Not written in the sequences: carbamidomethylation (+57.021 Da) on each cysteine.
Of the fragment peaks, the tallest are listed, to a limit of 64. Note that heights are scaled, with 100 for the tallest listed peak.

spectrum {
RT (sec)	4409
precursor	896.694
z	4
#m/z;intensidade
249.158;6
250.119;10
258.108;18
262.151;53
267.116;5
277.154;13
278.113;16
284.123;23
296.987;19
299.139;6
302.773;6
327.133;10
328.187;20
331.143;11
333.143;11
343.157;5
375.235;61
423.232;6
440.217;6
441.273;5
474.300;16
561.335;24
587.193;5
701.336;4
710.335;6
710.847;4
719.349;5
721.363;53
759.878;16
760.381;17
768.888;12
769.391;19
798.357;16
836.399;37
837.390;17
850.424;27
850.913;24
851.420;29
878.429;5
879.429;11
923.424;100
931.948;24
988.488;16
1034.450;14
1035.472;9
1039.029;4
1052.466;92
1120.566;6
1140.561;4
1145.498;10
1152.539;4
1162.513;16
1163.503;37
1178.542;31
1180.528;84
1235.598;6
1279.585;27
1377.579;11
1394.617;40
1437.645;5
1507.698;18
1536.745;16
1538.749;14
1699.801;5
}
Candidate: IADAHLDRVEN[Deamidated]TTVYYLVLDVQESDCSVLSR via the M+2 peak (prob. 0.90)
Calculated mass: 3580.7355 Da; Share of listed intensity explained: 78%; Cleavages seen: 19 of 30; From protein: Histidine-rich glycoprotein (HRG, P04196); Location: 53-83
Annotated peaks: int(YL-CO) (249.158), int(QE) (258.108), y2+ (262.151), int(YL) (277.154), int(YY-CO) (299.139), int(YY) (327.133), int(VLD) (328.187), int(DVQ) (343.157), y3+ (375.235), int(YYL) (440.217), int(LVLD) (441.273), y4+ (474.300), y5+ (561.335), b13-H2O++ (710.335), b13-NH3++ (710.847), b13++ (719.349), y6+ (721.363), b14-H2O++ (759.878), b14-NH3++ (760.381), b14++ (768.888), b14++ iso1 (769.391), y7+ (836.399), b15++ (850.424), y15-H2O++ (851.420), y8+ (923.424), b16++ (931.948), b17++ (988.488), y9-H2O+ (1034.450), y9+ (1052.466), b10+ (1120.566), y10-H2O+ (1162.513), y10-NH3+ (1163.503), y10+ (1180.528), b11+ (1235.598), y11+ (1279.585), y12-NH3+ (1377.579), y12+ (1394.617), y13+ (1507.698), b14+ (1536.745), b15+ (1699.801)

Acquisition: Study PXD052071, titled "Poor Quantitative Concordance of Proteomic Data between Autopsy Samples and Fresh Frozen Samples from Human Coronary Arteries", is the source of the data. Biological source: Homo sapiens. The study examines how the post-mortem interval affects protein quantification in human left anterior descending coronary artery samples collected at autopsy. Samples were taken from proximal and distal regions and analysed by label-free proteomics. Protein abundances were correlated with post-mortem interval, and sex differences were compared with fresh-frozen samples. The sample: material: left anterior descending coronary artery, distal segment. Digest: trypsin. MS2 spectra: HCD, acquired on Q Exactive HF.